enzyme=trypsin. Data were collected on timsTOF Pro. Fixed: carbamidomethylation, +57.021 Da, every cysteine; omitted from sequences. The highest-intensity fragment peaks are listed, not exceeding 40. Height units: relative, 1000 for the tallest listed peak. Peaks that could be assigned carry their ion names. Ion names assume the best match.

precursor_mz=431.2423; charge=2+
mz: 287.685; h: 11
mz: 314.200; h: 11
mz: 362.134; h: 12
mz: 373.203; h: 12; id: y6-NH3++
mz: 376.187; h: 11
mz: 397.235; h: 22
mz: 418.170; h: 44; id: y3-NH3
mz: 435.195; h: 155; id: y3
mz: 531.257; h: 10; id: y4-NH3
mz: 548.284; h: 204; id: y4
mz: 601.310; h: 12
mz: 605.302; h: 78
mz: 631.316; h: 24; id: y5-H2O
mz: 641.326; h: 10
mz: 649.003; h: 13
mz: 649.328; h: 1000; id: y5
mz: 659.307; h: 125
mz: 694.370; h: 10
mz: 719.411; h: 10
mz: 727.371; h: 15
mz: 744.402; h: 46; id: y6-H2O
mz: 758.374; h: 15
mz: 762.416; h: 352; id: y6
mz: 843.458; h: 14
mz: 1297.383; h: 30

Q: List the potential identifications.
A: VLTIMER (secure, 99%)

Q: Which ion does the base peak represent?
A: m/z 649.328, ion y5, the last 5 residues (TIMER), charge 1+.

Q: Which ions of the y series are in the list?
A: y3, y4, y5 and y6.